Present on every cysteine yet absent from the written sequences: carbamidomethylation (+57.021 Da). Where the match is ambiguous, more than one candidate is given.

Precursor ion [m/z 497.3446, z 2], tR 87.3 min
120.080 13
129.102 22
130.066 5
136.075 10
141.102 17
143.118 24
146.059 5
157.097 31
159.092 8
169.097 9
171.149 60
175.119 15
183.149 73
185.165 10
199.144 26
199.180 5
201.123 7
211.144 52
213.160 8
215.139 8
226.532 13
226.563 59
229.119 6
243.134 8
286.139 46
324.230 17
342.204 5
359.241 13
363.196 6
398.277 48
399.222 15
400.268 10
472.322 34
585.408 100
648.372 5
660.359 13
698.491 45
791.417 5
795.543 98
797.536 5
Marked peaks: 175.119 [y1], 359.241 [y3], 472.322 [y4], 585.408 [y5], 698.491 [y6], 795.543 [y7], 398.277 [y7^2], 199.144 [b2], 171.149 [a2], 183.149 [int(PL-CO)], 211.144 [int(PL)], 324.230 [int(PLL)]
Peptide candidates:
  VVPLLLAIR, probability 99%
Molecular formula: C48H88N12O10
Mass error: +0.0 ppm
Matched intensity: 61%
Bonds covered: 6 of 8
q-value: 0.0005
From protein: Type-2 restriction enzyme (Ferpe_1710, H9UE23)
Protein positions: 86-94
Species: Fervidobacterium pennivorans
Observed mass: 992.675 Da
Order not fixed by the main ion series: A7-I8

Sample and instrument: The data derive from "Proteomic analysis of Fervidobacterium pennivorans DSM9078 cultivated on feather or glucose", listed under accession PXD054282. Material from Fervidobacterium pennivorans DSM 9078 was analysed. Sample details: strain: DSM 9078; genome: CP003260. Peptides were produced with trypsin as the protease. The experiment used Orbitrap Exploris 480 as its mass spectrometer.